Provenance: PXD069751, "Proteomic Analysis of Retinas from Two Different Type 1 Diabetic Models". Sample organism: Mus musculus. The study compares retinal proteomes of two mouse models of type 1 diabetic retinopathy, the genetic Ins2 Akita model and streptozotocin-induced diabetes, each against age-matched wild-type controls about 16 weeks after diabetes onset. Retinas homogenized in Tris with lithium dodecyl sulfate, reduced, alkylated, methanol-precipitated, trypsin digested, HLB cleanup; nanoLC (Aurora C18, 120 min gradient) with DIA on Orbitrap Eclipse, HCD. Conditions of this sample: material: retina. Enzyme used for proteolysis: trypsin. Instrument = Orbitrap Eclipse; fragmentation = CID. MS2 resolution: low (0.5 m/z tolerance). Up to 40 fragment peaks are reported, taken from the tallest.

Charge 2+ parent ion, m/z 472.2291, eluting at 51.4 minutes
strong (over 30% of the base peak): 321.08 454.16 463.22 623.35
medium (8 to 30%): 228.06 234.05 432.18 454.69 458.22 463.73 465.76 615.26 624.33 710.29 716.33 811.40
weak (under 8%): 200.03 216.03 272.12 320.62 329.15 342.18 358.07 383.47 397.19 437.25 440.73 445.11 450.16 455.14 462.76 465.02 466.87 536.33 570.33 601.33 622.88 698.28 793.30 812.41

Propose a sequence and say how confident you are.
NITFFSTN, confident, 99%

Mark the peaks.
463.22 [parent-H2O++] | 623.35 [b5+] | 321.08 [y3+] | 811.40 [b7+] | 458.22 [b4-H2O+] | 716.33 [y6+] | 710.29 [b6+] | 624.33 [b5+ M+1] | 234.05 [y2+] | 228.06 [b2+] | 615.26 [y5+] | 450.16 [y4-H2O+] | 200.03 [a2+] | 698.28 [y6-H2O+] | 216.03 [y2-H2O+] | 329.15 [b3+] | 793.30 [b7-H2O+]

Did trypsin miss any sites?
The peptide contains none.

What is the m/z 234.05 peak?
At m/z 234.05 the ion is y2+, which denotes the last 2 residues (TN), charge 1+.